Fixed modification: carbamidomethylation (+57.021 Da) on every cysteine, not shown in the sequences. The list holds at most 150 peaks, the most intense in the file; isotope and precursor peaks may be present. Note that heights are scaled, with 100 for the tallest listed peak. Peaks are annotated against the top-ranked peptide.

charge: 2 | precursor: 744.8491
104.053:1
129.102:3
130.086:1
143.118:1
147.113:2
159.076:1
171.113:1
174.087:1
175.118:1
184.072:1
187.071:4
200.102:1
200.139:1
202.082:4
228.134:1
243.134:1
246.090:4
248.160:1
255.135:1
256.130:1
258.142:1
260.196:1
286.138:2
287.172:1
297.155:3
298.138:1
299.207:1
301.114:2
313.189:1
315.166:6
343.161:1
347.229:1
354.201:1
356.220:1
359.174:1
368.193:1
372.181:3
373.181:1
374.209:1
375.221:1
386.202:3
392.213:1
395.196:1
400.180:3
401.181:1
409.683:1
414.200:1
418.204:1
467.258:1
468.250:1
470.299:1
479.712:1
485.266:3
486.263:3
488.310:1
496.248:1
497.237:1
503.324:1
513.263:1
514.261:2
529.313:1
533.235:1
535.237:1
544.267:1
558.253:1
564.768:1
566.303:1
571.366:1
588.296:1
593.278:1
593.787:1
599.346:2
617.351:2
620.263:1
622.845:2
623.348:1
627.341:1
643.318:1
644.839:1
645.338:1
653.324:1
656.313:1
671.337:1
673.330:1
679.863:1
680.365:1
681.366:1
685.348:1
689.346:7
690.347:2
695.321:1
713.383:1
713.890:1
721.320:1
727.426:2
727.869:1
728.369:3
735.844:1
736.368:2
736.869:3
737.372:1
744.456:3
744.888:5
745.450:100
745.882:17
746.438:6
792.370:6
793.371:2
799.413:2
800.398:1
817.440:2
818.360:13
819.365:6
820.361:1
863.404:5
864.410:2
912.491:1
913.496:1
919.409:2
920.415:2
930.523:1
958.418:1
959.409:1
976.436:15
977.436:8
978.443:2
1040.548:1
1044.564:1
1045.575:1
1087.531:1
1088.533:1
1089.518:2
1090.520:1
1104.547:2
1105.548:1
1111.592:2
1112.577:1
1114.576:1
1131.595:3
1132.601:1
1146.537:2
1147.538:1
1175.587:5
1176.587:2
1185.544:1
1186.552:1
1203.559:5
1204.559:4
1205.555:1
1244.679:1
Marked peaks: 175.118: y1+ +R, 418.204: y3+ +NE, 533.235: y4+ +D, 620.263: y5+ +S, 721.320: y6+ +T, 818.360: y7+ +P, 409.683: y7++, 919.409: y8+ +T, 976.436: y9+ +G, 1089.518: y10+ +I, 1146.537: y11+ +G, 1203.559: y12+ +G, 187.071: b2+ +DA, 286.138: b3+ +V, 343.161: b4+ +G, 400.180: b5+ +G, 513.263: b6+ +I, 671.337: b8+ +GT, 1185.544: b13+, 958.418: y9-H2O+, 959.409: y9-NH3+, 479.712: y9-H2O++, 564.768: y11-H2O++, 593.278: y12-H2O++, 653.324: b8-H2O+, 159.076: a2+, 258.142: a3+, 315.166: a4+, 735.844: prec-H2O++, 228.134: int(AVG), 256.130: int(GTP), 401.181: b5+ iso1, 819.365: y7+ iso1, 820.361: y7+ iso2, 920.415: y8+ iso1, 977.436: y9+ iso1, 978.443: y9+ iso2, 1090.520: y10+ iso1, 1147.538: y11+ iso1, 1186.552: b13+ iso1, 1204.559: y12+ iso1, 1205.555: y12+ iso2
Shortlist:
* DAVGGIGTPTSDNER, probability 0.99
Mods: none
Precursor mass error: -1.1 ppm
Share of listed intensity explained: 27%
Bond coverage: 13 of 14
Stretches of unproven order: D1-A2

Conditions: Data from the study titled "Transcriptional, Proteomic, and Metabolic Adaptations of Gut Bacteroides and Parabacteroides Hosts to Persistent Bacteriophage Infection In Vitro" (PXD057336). The digest was prepared with trypsin. The instrument in this experiment was Orbitrap Exploris 480; ions were fragmented by HCD.